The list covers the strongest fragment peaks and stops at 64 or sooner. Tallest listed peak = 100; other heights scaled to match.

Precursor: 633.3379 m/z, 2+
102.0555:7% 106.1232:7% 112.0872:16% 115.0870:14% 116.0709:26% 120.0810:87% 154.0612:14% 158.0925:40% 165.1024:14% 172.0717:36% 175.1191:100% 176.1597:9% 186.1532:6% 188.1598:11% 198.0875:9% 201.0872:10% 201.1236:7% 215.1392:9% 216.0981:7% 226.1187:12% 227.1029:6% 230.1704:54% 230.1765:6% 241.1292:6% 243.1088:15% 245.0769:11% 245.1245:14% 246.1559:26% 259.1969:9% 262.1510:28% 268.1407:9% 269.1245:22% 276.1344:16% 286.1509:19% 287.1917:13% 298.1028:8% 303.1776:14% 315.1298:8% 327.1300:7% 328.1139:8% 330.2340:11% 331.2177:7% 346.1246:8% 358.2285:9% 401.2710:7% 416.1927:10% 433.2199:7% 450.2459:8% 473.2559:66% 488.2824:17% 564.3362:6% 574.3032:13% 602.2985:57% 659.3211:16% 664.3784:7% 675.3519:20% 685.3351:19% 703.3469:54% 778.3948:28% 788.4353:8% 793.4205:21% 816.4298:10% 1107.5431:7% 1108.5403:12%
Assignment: (+229.16)-GADETLFQR
How sure: 99%
Monoisotopic mass: 1264.6615 Da
Share of listed intensity explained: 62%
Backbone bonds with an ion: 8 of 8
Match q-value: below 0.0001
Order taken from the database: none
Labelled peaks:
102.0555	imm. E
112.0872	imm. R-NH3
120.0810	imm. F
158.0925	y1-NH3
175.1191	y1
215.1392	internal-TL
230.1704	tag ion
245.0769	internal-DE
259.1969	a1
276.1344	internal-FQ
286.1509	y2-NH3
287.1917	b1
303.1776	y2
328.1139	internal-DET-H2O
330.2340	a2
346.1246	internal-DET
358.2285	b2
433.2199	y3-NH3
450.2459	y3
473.2559	b3
574.3032	a4
602.2985	b4
664.3784	y5
675.3519	a5
685.3351	b5-H2O
703.3469	b5
788.4353	a6
793.4205	y6
816.4298	b6

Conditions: The sample originates from Drosophila melanogaster. Sample conditions: material: whole embryos; time: 3-5 h after egg laying (post-MZT); extract: iPOND streptavidin pull-down of EdU-labelled nascent chromatin; multiplexed conditions: EdU pulse and thymidine chase replicates. Cleaved with trypsin. Peptide fragmentation: HCD.